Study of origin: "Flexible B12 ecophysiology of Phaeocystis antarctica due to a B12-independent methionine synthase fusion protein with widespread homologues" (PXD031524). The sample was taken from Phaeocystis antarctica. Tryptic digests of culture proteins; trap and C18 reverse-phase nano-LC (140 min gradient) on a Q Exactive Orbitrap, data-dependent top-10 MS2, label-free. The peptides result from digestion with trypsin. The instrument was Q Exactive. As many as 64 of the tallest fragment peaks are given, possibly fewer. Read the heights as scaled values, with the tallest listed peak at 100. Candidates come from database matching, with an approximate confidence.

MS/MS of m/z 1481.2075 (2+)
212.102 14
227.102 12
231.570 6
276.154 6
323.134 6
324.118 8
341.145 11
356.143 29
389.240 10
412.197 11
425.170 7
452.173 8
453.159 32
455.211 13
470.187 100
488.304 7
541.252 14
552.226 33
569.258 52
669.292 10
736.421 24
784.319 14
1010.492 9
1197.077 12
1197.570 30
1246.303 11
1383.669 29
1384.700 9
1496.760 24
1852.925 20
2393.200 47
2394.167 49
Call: NPEEVPWGAEGADIIC[Carbamidomethyl]ESTGIFTVIEK
P(correct): 90%
Also possible: none in contention
Modified residues: carbamidomethylation on C16
Calculated monoisotopic mass: 2960.4114 Da
Measured neutral mass: 2960.400 Da
Residues the ladder does not order: N1-P2, P6-E10, G11-I14, C16-I21, F22-T23, E26-K27
Peaks accounted for:
470.187: b4
569.258: b5
552.226: b5-NH3
453.159: b4-NH3
1197.570: y22 2+ M+1
356.143: internal PEE
1383.669: y12
736.421: y6
1496.760: y13
1852.925: y17
212.102: b2
455.211: internal PEEV
1197.077: y22 2+
227.102: internal PE
341.145: b3
412.197: internal PWGA
389.240: y3
324.118: b3-NH3
452.173: b4-H2O
488.304: y4
276.154: y2
323.134: b3-H2O